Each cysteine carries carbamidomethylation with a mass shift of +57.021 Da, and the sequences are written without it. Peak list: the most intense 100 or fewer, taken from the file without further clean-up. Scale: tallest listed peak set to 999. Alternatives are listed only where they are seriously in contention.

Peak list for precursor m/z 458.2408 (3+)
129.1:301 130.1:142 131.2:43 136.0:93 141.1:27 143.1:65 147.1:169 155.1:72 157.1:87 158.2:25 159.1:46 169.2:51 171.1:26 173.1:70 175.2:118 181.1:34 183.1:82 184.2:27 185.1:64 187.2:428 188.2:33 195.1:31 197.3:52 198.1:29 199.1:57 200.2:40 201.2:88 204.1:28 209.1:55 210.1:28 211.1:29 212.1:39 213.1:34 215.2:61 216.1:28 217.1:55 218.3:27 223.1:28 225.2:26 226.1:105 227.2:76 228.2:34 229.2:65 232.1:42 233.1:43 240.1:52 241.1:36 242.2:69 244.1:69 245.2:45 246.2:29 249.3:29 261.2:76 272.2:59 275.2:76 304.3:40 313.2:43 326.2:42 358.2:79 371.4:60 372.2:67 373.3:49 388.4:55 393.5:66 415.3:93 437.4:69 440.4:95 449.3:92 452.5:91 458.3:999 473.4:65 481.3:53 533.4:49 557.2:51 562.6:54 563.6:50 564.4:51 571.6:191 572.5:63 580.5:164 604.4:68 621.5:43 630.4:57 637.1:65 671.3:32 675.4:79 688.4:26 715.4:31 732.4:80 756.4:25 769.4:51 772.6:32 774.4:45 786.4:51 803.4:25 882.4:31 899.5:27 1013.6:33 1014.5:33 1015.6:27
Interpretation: IDENENNGVLKK
How sure: 99%
PTMs: none; Precursor error: +0.8 ppm; Bond coverage: 8 of 11; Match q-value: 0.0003; Source protein: DDB1- and CUL4-associated factor 8 (DCAF8, Q5TAQ9); Location: 364-375; Organism: Homo sapiens; Neutral mass: 1371.701 Da; Residues the ladder does not order: E3-E5, G8-V9
Fragment ions: 129.1 -> y1-H2O | 147.1 -> y1 | 201.2 -> a2 | 211.1 -> b2-H2O | 229.2 -> b2 | 275.2 -> y2 | 388.4 -> y3 | 415.3 -> b7++ | 452.5 -> parent-H2O+++ | 630.4 -> y11++ | 715.4 -> b6 | 772.6 -> y7

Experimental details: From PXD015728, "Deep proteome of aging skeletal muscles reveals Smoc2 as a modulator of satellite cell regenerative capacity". The sample under study is from Homo sapiens. The peptides result from digestion with trypsin. Tandem mass spectra were obtained on Orbitrap Fusion Lumos. The fragment scans are low resolution (about ±0.5 m/z).